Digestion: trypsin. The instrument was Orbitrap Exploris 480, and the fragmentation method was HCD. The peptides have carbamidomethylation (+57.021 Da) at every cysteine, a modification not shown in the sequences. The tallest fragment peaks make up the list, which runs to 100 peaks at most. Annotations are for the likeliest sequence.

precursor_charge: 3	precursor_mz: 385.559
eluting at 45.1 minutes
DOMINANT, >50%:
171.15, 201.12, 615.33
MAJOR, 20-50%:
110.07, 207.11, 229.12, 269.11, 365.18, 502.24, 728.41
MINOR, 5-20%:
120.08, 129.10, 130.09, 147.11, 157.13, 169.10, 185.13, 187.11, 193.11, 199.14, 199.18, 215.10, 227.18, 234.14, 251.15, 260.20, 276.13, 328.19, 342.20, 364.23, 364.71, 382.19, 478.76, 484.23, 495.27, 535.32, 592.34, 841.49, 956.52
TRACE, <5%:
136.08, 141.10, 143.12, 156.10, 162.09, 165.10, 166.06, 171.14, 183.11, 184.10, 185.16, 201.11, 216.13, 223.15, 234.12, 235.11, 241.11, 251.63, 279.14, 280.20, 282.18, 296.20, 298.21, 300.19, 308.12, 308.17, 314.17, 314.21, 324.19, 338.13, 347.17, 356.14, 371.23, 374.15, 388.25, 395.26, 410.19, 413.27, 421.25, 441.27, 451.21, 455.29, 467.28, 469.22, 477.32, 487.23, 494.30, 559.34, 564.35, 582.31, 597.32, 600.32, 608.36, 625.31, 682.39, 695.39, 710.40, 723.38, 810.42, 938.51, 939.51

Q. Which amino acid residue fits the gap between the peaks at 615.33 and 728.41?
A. It works out to 113.08, which fits leucine or isoleucine (L/I) (residue mass 113.08).

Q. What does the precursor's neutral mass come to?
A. It is 1153.655 Da, since (m/z − 1.00728) × 3 gives that value.

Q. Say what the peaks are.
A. y1 +K (147.11), y2 +S (234.14), y3 +M (365.18), y4 +H (502.24), y4++ (251.63), y5 +I (615.33), y5++ (308.17), y6 +I (728.41), y6++ (364.71), y7 +L (841.49), y7++ (421.25), y8 +D (956.52), y8++ (478.76), b2 +VV (199.14), b3 +D (314.17), y1-H2O (129.10), y1-NH3 (130.09), y2-H2O (216.13), y3-H2O (347.17), y4-H2O (484.23), y5-H2O (597.32), y6-H2O (710.40), y8-H2O (938.51), a2 (171.15), internal VD-CO (187.11), internal LI-CO (199.18), internal DL-CO (201.12), internal VD (215.10), internal IH-CO (223.15), internal LI (227.18), internal DL (229.12), internal HM-CO (241.11), internal IH (251.15), internal HM (269.11), internal VDL (328.19), internal HMS-H2O (338.13), internal DLI (342.20), internal HMS (356.14), internal IIH (364.23), internal IHM (382.19), internal VDLI (441.27), internal DLII (455.29), internal IHMS (469.22), internal LIIH (477.32), internal IIHM (495.27), immonium H (110.07), y8-H2O iso1 (939.51)

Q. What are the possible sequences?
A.
1) VVDLIIHMSK: 99%

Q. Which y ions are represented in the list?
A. y1, y2, y3, y4, y5, y6, y7 and y8.

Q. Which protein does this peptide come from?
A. glyceraldehyde-3-phosphate dehydrogenase (phosphorylating) (DARMORV10_A08P32290.1, A0A817AKH6, Brassica napus), residues 646 to 655 (other genes whose proteins hold it: 16).

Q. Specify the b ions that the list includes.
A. b2 and b3.